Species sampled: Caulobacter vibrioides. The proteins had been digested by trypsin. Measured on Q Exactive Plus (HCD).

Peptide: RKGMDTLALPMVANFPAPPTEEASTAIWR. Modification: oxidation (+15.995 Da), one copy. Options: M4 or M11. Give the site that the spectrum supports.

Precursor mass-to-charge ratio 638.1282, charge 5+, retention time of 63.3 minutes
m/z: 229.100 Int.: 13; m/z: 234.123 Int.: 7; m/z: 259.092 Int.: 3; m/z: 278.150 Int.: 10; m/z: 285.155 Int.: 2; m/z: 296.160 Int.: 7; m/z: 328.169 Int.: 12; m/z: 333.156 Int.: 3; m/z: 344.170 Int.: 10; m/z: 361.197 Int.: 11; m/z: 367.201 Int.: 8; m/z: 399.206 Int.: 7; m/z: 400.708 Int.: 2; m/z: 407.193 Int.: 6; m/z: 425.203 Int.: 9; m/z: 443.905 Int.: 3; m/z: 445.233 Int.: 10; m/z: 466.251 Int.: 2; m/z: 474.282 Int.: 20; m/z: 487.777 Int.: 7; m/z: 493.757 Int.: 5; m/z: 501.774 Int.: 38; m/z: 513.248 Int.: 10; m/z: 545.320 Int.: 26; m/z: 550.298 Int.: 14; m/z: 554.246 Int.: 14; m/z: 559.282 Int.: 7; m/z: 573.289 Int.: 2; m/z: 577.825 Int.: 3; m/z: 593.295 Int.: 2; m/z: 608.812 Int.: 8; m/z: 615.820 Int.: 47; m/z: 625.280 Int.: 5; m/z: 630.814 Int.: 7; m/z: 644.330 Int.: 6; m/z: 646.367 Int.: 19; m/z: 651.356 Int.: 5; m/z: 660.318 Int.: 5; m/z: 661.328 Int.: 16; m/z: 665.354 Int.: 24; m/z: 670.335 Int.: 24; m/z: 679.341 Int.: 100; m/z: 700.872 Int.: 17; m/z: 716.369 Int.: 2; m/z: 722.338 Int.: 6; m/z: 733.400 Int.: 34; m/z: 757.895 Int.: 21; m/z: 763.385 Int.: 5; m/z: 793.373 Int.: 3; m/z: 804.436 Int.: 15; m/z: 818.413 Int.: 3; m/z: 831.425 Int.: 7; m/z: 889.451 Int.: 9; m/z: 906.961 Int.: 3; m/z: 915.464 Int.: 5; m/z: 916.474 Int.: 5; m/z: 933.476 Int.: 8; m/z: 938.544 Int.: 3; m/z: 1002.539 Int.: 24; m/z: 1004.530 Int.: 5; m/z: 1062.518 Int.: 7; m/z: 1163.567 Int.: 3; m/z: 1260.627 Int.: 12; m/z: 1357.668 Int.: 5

The site of modification is M4; the peptide is RKGM(ox)DTLALPMVANFPAPPTEEASTAIWR. Ion(s) b9^2 at 501.774, b10^2 at 550.298 and b9 at 1002.539: match for M4, no match for M11.

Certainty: 0.99
Fragment assignments:
679.341 y12^2
615.820 b11^2
501.774 b9^2
733.400 y6
545.320 y4
670.335 y12-18^2
665.354 b12^2
1002.539 b9
757.895 b14^2
474.282 y3
646.367 y5
700.872 b13^2
804.436 y7
550.298 b10^2
554.246 int(PPTEE)
229.100 int(PM)
1260.627 y11
328.169 int(PMV)
361.197 y2
278.150 int(PPT-18)
445.233 b8^2
344.170 y2-17
513.248 int(PMVAN)
425.203 int(PPTE)
889.451 b8
933.476 y8
367.201 y6^2
630.814 y11^2
1062.518 y9
399.206 int(PMVA)
831.425 b15^2
296.160 int(PPT)
660.318 int(PMVANF)
625.280 int(PPTEEA)
915.464 b17^2
1357.668 y12
763.385 y14^2
818.413 b7
443.905 b12^3
1163.567 y10
333.156 int(KGM(ox))
259.092 int(EE)
938.544 b9-64
906.961 b17-17^2
400.708 b7-18^2
593.295 int(PAPPTE)
716.369 y6-17
285.155 int(VAN)